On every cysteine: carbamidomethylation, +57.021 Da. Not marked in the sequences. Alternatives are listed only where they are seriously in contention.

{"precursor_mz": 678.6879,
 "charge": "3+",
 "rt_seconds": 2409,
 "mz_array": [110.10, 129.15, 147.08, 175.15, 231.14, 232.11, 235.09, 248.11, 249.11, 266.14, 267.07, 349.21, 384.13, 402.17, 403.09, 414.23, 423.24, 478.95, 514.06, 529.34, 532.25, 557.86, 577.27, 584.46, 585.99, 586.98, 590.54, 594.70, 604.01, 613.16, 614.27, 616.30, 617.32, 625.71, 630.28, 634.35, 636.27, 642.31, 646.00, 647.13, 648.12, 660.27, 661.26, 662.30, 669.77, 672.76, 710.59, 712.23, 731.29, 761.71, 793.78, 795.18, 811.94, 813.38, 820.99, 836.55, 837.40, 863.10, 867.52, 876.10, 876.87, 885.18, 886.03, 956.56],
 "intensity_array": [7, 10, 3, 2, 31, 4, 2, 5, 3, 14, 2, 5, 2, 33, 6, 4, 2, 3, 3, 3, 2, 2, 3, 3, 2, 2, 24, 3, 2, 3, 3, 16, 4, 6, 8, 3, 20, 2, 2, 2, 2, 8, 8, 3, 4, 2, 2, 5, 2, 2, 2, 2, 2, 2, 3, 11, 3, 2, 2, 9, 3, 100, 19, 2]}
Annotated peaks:
m/z 110.10: imm(H)
m/z 129.15: y1-H2O
m/z 147.08: y1
m/z 266.14: b2
m/z 349.21: y3
m/z 478.95: y9++
m/z 529.34: y10++
m/z 590.54: y17+++ or b17-H2O+++
m/z 616.30: y6
m/z 617.32: y6 isotope
m/z 636.27: y18+++
m/z 836.55: y16++
m/z 876.10: y17-H2O++
m/z 885.18: y17++
m/z 956.56: y9
Suggested sequence: KHPPVESSDTPKDPAVTTK [confident]
Mods: none
Molecular formula: C88H144N24O31
Calculated monoisotopic mass: 2033.0429 Da
Mass error: -0.5 ppm
Share of listed intensity explained: 51%
Cleavages seen: 8 of 18
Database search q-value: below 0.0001
Protein's organism: Mus musculus
Neutral mass: 2033.042 Da
Residues whose order the peaks leave open: P4-D9, P11-D13, P14-V16

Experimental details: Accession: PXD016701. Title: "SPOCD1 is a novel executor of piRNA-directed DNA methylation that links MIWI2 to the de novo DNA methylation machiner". Biological source: Mus musculus. Sample details: material: foetal testis; time: embryonic day 16.5; genotype: Spocd1 HA-tagged (Spocd1HA/+); treatment: benzonase; extract: anti-HA immunoprecipitation. Enzyme used for proteolysis: trypsin. Fragmentation was carried out by HCD, with Orbitrap Fusion Lumos as the instrument. Low-resolution MS/MS; allow 0.5 m/z on fragment masses.